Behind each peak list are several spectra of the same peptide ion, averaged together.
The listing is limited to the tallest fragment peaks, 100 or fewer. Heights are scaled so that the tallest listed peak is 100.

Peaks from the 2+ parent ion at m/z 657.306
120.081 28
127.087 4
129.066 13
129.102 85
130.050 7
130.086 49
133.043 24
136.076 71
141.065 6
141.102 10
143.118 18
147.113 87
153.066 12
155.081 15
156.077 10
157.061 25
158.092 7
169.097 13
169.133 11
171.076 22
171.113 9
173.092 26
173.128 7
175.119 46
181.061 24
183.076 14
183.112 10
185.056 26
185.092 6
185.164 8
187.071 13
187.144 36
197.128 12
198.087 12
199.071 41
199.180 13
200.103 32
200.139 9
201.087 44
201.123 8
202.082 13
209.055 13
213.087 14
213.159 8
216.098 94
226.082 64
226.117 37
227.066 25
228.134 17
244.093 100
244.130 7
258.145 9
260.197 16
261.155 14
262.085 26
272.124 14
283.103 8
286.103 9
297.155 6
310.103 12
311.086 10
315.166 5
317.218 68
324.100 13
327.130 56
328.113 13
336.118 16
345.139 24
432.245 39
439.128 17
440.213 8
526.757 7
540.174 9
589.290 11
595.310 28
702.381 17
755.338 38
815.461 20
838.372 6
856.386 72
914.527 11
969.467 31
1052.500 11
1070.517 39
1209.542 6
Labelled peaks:
| m/z | ion |
|---|---|
| 147.113 | y1 |
| 260.197 | y2 |
| 317.218 | y3 |
| 432.245 | y4 |
| 595.310 | y5 |
| 755.338 | y6 |
| 856.386 | y7 |
| 969.467 | y8 |
| 1070.517 | y9 |
| 244.093 | b2 |
| 345.139 | b3 |
| 129.102 | y1-H2O |
| 130.086 | y1-NH3 |
| 838.372 | y7-H2O |
| 1052.500 | y9-H2O |
| 526.757 | y9-H2O++ |
| 226.082 | b2-H2O |
| 227.066 | b2-NH3 |
| 327.130 | b3-H2O |
| 328.113 | b3-NH3 |
| 440.213 | b4-H2O |
| 216.098 | a2 |
| 143.118 | internal GI-CO |
| 171.113 | internal GI |
| 262.085 | internal TC[Carbamidomethyl] |
| 324.100 | internal C[Carbamidomethyl]Y |
| 336.118 | internal YN[Deamidated]G |
| 439.128 | internal C[Carbamidomethyl]YN[Deamidated] |
| 540.174 | internal TC[Carbamidomethyl]YN[Deamidated] |
| 133.043 | imm(C(cam)) |
| 136.076 | imm(Y) |
Proposed sequence: NETLTC[Carbamidomethyl]YN[Deamidated]GIK (confidence 0.99)
PTMs: carbamidomethylation on C6 and deamidation on N8; Share of listed intensity explained: 58%; Backbone bonds with an ion: 9 of 10; Residues whose order the peaks leave open: N1-E2

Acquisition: The sample originates from Escherichia coli. Which fragmentation method? HCD.